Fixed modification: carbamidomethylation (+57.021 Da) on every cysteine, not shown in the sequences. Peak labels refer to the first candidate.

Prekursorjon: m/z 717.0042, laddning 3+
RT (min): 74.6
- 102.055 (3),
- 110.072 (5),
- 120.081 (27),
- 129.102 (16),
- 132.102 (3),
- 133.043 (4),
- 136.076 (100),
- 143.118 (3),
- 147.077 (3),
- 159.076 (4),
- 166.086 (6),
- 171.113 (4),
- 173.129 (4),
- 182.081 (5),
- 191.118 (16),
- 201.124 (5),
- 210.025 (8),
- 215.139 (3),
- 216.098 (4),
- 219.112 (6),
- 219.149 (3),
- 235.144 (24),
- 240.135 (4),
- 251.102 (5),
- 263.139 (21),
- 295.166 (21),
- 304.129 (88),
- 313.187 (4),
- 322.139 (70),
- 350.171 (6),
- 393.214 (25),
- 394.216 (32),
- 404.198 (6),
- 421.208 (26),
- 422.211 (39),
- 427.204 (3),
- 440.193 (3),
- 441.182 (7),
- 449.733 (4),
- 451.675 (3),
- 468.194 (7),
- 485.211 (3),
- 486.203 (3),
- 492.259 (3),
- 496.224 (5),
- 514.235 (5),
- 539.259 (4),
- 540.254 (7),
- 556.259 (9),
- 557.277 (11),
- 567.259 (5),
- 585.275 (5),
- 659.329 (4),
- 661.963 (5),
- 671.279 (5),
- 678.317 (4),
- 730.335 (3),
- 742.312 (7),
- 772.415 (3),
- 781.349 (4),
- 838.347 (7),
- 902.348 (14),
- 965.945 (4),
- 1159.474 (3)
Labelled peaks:
182.081	y1
485.211	y3
556.259	y4
671.279	y5
742.312	y6
902.348	y7
451.675	y7++
1159.474	y10
965.945	y18++
219.112	b2
468.194	y3-NH3
678.317	y6-CH4SO
838.347	y7-CH4SO
191.118	a2
313.187	int. PSK
120.081	imm F
133.043	imm C(cam)
136.076	imm Y
ID: AFPSKTSASIGSLCADARM[+15.9949]Y (good, 90%)
Formula: C91H145N25O31S2 | Calculated mass: 2147.9980 Da | Error: -3.3 ppm | Bonds covered: 8 of 19 | Protein's organism: Homo sapiens

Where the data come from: The biological material was derived from Homo sapiens. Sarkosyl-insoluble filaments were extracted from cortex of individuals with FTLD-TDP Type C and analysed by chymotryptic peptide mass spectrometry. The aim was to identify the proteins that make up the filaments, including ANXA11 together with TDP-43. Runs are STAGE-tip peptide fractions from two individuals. The sample: material: prefrontal cortex, sarkosyl-insoluble filament extract; clinical group: FTLD-TDP type C; extract: sarkosyl-insoluble, chymotrypsin digest; fraction: 2. The proteins were cleaved with chymotrypsin. Precursors were fragmented using HCD; instrument: Q Exactive Plus.